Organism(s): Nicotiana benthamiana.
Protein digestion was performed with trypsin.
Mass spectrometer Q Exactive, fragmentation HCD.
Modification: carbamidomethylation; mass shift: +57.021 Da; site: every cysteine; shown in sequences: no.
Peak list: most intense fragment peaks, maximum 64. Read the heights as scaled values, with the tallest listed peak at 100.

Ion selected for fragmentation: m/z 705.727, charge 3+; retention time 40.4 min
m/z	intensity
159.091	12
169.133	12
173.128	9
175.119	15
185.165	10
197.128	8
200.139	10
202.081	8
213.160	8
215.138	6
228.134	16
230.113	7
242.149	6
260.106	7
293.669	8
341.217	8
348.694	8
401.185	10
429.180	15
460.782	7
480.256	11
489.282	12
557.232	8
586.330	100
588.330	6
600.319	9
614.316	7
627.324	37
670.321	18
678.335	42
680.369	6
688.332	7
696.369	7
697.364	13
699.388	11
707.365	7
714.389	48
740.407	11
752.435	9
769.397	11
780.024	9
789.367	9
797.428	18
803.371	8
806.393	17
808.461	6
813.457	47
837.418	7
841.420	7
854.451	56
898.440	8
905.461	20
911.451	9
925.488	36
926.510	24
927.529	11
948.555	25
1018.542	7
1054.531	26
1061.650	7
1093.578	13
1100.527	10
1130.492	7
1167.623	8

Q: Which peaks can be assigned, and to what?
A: 175.12 = y1 +R, 480.26 = y4 +AYA, 627.32 = y5 +F, 740.41 = y6 +I, 797.43 = y7 +G, 854.45 = y8 +G, 925.49 = y9 +A, 1054.53 = y10 +E, 1167.62 = y11 +I, 752.44 = b8, 948.56 = b10 +PV, 837.42 = y8-NH3, 926.51 = b19-H2O 2+, 228.13 = int. GGI

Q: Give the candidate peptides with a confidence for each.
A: LKPIGDAGPVIEAGGIFAYAR
Confidence in the match: almost certain, 99%

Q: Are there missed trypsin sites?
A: No.

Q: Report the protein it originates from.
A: 3-isopropylmalate dehydratase (LOC104219802, A0A1U7VLH4, Nicotiana sylvestris), residues 228 to 248 (shared; other genes: 2).

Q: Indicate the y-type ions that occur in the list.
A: y1, y4, y5, y6, y7, y8, y9, y10 and y11.

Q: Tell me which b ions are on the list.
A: b8 and b10.